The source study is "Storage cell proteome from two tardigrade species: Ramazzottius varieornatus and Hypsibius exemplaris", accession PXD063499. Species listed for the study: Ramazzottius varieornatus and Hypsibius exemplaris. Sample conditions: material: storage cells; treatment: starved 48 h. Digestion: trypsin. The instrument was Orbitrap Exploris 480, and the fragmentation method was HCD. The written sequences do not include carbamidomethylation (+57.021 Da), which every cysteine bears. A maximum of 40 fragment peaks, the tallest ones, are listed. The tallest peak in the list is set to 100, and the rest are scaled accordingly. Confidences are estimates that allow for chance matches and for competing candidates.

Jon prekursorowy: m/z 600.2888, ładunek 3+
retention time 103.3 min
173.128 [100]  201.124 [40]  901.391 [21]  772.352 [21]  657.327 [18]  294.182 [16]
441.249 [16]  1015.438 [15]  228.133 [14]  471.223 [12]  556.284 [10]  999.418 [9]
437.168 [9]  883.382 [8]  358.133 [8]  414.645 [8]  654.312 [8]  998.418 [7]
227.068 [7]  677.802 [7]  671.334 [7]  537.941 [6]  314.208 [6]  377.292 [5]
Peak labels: 294.182 is y2 +FK, 441.249 is y3 +F, 556.284 is y4 +D, 657.327 is y5 +T, 772.352 is y6 +D, 901.391 is y7 +E, 1015.438 is y8 +N, 201.124 is b2 +SI, 314.208 is b3 +L, 671.334 is b6 +NQD, 883.382 is y7-H2O, 998.418 is y8-NH3, 677.802 is y11-NH3(2+), 654.312 is b6-NH3, 173.128 is a2, 228.133 is internal LN, 471.223 is internal LNQD, 999.418 is y8-NH3 13C
Peptide matches:
  SILNQDLNEDTDFFK: confident, 99%
PTMs: none | Chemical formula: C79H119N19O29 | Theoretical neutral mass: 1797.8421 Da | Precursor error: +1.4 ppm | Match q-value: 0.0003 | Protein: 10-formyltetrahydrofolate dehydrogenase (RvY_05615-1, A0A1D1UW71)